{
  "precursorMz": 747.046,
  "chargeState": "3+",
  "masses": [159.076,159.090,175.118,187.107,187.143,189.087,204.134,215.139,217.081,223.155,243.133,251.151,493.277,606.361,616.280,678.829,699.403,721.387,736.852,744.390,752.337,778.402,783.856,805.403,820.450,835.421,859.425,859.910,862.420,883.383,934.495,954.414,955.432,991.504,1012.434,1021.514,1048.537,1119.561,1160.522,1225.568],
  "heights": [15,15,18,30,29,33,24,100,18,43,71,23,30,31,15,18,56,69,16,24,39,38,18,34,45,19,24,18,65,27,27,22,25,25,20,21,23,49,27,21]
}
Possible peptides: {"HIELIDVNE(cam)GASVNSNETIK": "25%", "HIELIDVNEGASVNSNETIK(cam)": "10%", "another sequence or form": "65%"}
The peaks do not settle the modification site.
Measured neutral mass: 2238.116 Da
Identified fragments, assuming the first: 805.403 is y7; 991.504 is y9 +SV; 1119.561 is y11 +GA; 251.151 is b2 +HI; 493.277 is b4 +EL; 606.361 is b5 +I; 721.387 is b6 +D; 820.450 is b7 +V; 934.495 is b8 +N; 223.155 is a2

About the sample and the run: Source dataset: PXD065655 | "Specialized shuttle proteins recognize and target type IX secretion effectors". In terms of species, the sample is from Flavobacterium johnsoniae. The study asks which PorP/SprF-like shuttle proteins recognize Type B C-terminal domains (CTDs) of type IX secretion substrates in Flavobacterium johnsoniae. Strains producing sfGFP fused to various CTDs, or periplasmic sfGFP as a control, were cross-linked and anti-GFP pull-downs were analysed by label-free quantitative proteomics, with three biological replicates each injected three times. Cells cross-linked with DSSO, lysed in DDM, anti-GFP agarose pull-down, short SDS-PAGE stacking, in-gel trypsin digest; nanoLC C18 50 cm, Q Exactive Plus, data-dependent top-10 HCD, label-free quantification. The sample: strain: CJ1827 (streptomycin-resistant derivative of ATCC 17061); material: cell lysate; medium: Casitone Yeast Extract (CYE); extract: anti-GFP co-immunoprecipitation after DSSO cross-linking. The protease here was trypsin. The experiment used Q Exactive Plus as its mass spectrometer. Fragment peaks have been charge-reduced to 1+ wherever their charge could be determined.